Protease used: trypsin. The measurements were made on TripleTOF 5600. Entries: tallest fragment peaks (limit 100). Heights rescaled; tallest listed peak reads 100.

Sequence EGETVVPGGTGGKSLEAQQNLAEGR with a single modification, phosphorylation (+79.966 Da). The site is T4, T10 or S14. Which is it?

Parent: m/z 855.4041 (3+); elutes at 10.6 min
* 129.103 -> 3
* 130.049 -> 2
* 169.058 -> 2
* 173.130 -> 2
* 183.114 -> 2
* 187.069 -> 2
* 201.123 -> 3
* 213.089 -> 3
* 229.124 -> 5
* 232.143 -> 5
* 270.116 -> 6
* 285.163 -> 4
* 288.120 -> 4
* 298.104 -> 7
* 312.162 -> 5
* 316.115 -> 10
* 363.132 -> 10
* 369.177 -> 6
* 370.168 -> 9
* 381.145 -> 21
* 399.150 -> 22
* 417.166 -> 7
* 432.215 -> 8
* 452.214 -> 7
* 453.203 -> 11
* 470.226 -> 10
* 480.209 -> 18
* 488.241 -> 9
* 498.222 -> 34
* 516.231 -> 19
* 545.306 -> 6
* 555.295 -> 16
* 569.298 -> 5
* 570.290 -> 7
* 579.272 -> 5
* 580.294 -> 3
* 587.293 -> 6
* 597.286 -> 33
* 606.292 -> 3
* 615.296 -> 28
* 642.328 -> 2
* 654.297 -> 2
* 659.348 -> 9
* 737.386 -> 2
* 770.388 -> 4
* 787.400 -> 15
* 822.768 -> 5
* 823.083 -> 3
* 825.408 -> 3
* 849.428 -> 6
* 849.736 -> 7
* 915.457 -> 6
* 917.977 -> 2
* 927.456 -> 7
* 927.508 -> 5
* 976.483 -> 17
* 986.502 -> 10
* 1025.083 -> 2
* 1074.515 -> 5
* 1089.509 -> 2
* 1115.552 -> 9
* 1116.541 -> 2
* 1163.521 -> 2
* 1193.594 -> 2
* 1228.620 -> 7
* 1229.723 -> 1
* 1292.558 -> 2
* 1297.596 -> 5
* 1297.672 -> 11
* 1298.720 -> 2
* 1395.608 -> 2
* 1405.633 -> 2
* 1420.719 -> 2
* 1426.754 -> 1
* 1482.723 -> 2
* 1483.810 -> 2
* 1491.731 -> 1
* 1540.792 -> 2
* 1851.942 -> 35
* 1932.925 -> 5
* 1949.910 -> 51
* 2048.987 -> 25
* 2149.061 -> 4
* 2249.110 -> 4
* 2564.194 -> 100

A modification at S14 accounts for b10 at 927.456 and y12 at 1395.608, whereas one at T10 does not. S14, not T4, is consistent with b6 at 615.296, y19 at 1949.910 and y20 at 2048.987. S14 carries the modification: EGETVVPGGTGGKS[Phospho]LEAQQNLAEGR.

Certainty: 85%
Could also be: EGETVVPGGT[Phospho]GGKSLEAQQNLAEGR, 10%
Interpreted peaks (best match): 2564.194 -> parent, 1949.910 -> y19, 1851.942 -> y19-H3PO4, 498.222 -> b5-H2O, 597.286 -> b6-H2O, 615.296 -> b6, 2048.987 -> y20, 399.150 -> b4-H2O, 516.231 -> b5, 787.400 -> y7, 1297.672 -> y12-H3PO4, 986.502 -> y9, 316.115 -> b3, 659.348 -> y6, 1115.552 -> y10, 432.215 -> y4, 1228.620 -> y11, 417.166 -> b4, 849.736 -> parent-NH3(3+), 927.456 -> b10, 298.104 -> b3-H2O, 915.457 -> y8, 849.428 -> y17-H3PO4(2+), 545.306 -> y5, 1074.515 -> y21(2+), 232.143 -> y2, 770.388 -> y7-NH3, 288.120 -> a3, 2249.110 -> y22, 201.123 -> internal TV, 169.058 -> b2-H2O, 173.130 -> internal TV-CO, 187.069 -> b2, 642.328 -> y6-NH3, 1116.541 -> y22-NH3(2+), 1395.608 -> y12, 183.114 -> internal TV-H2O